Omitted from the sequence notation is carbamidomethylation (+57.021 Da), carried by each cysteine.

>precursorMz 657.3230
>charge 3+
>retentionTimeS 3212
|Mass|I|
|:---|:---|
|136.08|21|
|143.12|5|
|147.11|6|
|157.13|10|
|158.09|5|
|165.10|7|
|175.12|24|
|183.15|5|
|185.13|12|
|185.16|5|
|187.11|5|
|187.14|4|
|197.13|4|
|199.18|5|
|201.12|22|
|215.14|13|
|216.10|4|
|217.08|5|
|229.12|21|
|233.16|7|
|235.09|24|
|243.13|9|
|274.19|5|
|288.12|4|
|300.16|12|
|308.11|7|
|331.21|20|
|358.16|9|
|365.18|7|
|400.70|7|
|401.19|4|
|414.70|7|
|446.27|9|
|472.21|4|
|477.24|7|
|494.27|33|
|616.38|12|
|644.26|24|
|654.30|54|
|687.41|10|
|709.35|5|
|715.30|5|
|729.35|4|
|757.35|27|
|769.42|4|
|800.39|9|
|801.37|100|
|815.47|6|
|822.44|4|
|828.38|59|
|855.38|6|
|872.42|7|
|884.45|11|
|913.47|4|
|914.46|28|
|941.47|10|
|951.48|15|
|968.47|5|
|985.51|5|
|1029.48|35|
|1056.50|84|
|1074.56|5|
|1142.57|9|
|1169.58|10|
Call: GDDRAQ(+0.98)LALDIFCYGVR (prob. 95%)
Mods: deamidation on Q6 | Molecular formula: C85H132N24O28S | Theoretical neutral mass: 1968.9364 Da | Error: +5.5 ppm | Share of listed intensity explained: 76% | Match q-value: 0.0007 | Source protein: Acetate kinase (ackA, O52594) | Location: 294-310 | Stretches of unproven order: G1-Q6
Fragment matches: 136.08 is imm. Y; 157.13 is internal-LA-CO; 158.09 is y1-NH3; 175.12 is y1; 185.13 is internal-LA; 201.12 is internal-LD-CO; 215.14 is internal-Q(+0.98)L-CO; 229.12 is internal-LD; 243.13 is internal-Q(+0.98)L; 274.19 is y2; 300.16 is internal-ALD; 308.11 is internal-FC; 331.21 is y3; 401.19 is y6 2+; 414.70 is b8 2+; 472.21 is internal-DRAQ(+0.98); 477.24 is y4-NH3; 494.27 is y4; 644.26 is b6; 654.30 is y5; 729.35 is a7; 757.35 is b7; 800.39 is a8; 801.37 is y6; 828.38 is b8; 913.47 is a9; 914.46 is y7; 941.47 is b9; 1029.48 is y8; 1056.50 is b10; 1142.57 is y9; 1169.58 is b11

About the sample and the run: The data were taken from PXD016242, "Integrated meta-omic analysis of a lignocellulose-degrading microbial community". Enzyme used for proteolysis: trypsin. Mass spectrometer: Q Exactive. Fragmentation method: HCD.